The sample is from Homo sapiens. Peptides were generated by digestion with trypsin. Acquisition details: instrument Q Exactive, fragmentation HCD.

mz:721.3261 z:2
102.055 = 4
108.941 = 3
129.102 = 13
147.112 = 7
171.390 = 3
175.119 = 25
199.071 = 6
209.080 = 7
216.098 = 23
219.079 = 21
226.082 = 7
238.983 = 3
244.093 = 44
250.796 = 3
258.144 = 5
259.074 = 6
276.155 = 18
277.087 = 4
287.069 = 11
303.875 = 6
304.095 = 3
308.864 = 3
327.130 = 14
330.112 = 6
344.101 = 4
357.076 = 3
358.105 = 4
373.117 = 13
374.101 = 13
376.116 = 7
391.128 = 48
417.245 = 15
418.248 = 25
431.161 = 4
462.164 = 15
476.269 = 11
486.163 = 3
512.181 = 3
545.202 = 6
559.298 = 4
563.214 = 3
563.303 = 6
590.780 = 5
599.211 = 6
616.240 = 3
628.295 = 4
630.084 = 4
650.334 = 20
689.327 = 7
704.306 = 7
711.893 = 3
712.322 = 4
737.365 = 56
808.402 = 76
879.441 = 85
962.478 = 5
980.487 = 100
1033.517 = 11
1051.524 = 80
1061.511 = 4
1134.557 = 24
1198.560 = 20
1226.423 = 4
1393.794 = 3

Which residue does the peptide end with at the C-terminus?
It is lysine (K).

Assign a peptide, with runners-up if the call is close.
  NEM[Oxidation]ATAASSSSLEK (confidence 99%)

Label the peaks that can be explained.
980.487: y10
879.441: y9
1051.524: y11
808.402: y8
737.365: y7
391.128: b3
244.093: b2
1134.557: y12-CH4SO
216.098: a2
219.079: int M[Oxidation]A
650.334: y6
1198.560: y12
276.155: y2
462.164: b4
327.130: b3-CH4SO
374.101: b3-NH3
373.117: b3-H2O
129.102: y1-H2O
1033.517: y11-H2O
476.269: y4
226.082: b2-H2O
689.327: parent-CH4SO²⁺
147.112: y1
545.202: b5-H2O
259.074: int EM[Oxidation]-H2O
563.303: y5
258.144: y2-H2O
590.780: y12-H2O²⁺
962.478: y10-H2O
712.322: parent-H2O²⁺
277.087: int EM[Oxidation]
102.055: immonium E
563.214: b5
616.240: b6-H2O